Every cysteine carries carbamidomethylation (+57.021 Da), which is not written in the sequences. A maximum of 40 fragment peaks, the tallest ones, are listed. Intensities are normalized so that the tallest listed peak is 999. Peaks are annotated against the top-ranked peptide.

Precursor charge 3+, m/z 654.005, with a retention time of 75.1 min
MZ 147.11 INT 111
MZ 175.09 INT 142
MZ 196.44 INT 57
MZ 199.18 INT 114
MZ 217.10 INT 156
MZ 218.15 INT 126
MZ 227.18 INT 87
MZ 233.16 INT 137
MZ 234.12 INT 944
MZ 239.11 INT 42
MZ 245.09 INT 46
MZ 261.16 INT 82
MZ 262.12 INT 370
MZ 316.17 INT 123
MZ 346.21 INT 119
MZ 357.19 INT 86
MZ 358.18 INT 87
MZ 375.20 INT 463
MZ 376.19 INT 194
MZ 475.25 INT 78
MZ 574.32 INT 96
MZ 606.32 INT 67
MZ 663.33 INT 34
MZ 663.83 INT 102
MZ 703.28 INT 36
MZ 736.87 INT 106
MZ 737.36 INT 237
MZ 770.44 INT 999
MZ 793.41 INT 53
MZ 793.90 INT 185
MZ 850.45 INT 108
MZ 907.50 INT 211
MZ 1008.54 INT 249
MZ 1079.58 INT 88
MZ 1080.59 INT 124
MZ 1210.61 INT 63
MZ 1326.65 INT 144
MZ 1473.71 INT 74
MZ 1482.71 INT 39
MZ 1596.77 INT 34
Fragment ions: 147.11: y1 +K; 218.15: y2 +A; 346.21: y4 +GA; 475.25: y5 +E; 574.32: y6 +V; 770.44: y8 +PV; 907.50: y9 +H; 1008.54: y10 +T; 1079.58: y11 +A; 1210.61: y12 +M; 663.33: y13^2 +D; 736.87: y14^2 +F; 793.41: y15^2 +L; 262.12: b2 +NF; 375.20: b3 +L; 245.09: b2-NH3; 357.19: b3-H2O; 358.18: b3-NH3; 1596.77: b14-H2O; 234.12: a2; 199.18: int(LL-CO); 227.18: int(LL); 233.16: int(FL-CO); 239.11: int(TH); 261.16: int(FL)
First choice: NFLLFDMATHPVVEGAAK (secure)
Molecular formula: C90H138N22O25S
Monoisotopic mass: 1958.9924 Da
Bond coverage: 14 of 17
Neutral mass: 1958.993 Da
Order not fixed by the main ion series: N1-F2, P11-V12, G15-A16

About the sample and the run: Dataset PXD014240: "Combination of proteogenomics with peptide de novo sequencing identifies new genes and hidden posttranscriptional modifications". Sample: Sordaria macrospora. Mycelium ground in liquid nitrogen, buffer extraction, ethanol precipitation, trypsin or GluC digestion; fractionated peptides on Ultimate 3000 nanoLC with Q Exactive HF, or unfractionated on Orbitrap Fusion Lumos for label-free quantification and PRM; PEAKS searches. Protein cleavage by trypsin.